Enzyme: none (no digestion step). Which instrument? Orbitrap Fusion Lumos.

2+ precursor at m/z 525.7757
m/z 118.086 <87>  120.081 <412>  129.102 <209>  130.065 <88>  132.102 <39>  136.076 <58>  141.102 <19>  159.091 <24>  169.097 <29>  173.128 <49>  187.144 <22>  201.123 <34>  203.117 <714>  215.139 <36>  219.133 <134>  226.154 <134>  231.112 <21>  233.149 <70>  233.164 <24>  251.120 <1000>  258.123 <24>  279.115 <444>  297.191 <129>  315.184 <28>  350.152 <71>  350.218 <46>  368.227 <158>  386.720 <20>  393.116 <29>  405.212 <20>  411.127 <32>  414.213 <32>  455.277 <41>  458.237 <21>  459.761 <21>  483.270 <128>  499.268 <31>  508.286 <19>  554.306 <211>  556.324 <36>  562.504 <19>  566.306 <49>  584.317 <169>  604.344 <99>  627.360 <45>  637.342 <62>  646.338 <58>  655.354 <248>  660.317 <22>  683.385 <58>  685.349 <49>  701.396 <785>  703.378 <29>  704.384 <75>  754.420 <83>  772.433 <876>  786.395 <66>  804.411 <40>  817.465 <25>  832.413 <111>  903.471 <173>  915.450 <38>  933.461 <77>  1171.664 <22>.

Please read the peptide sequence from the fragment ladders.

The precursor ion at m/z 525.7757 carries charge 2+, so its neutral mass is 1049.537 Da.

y series from the C-terminal end, starting value H2O + H+ (19.018):
y1 118.086: +99.068 = V
y2 219.133: +101.047 = T
y3 405.212: +186.079 = W
y5 604.344: +199.132 = possibly A + K
y6 701.396: +97.052 = P
y7 772.433: +71.037 = A
y8 903.471: +131.038 = M
Gap from the last y ion to MH+: 147.07 = F

From a start of one proton (1.007), the b ions read from the N-terminal end:
b2 279.115: +278.108 = possibly D + Y, or F + M
b3 350.152: +71.037 = A
b? 646.338: +296.186 = a stretch that the mass alone does not identify
b? 832.413: +186.075 = W
b? 933.461: +101.048 = T
Final b -> MH+ less water: 99.07 = V

Combined: FMAP[199.132]WTV. These steps give only the mass of each gap.

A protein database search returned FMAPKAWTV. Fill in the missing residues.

199.132 Da is KA, whose residues add up to 199.132.
Peptide mass: 1049.537 Da (calculated).

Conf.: 0.99
Matched peaks: y1+ at 118.09; imm(F) at 120.08; AP-CO internal at 141.10; imm(W) at 159.09; AP internal at 169.10; y2-H2O+ at 201.12; y2+ at 219.13; PK internal at 226.15; a2+ at 251.12; AW internal at 258.12; b2+ at 279.12; APK internal at 297.19; b3+ at 350.15; APKA internal at 368.23; y7++ at 386.72; y3+ at 405.21; y4-H2O+ at 458.24; PKAW internal at 483.27; PKAWT internal at 584.32; y5+ at 604.34; b6+ at 646.34; y6-H2O+ at 683.39; y6+ at 701.40; y7-H2O+ at 754.42; y7+ at 772.43; b7+ at 832.41; y8+ at 903.47; b8-H2O+ at 915.45; b8+ at 933.46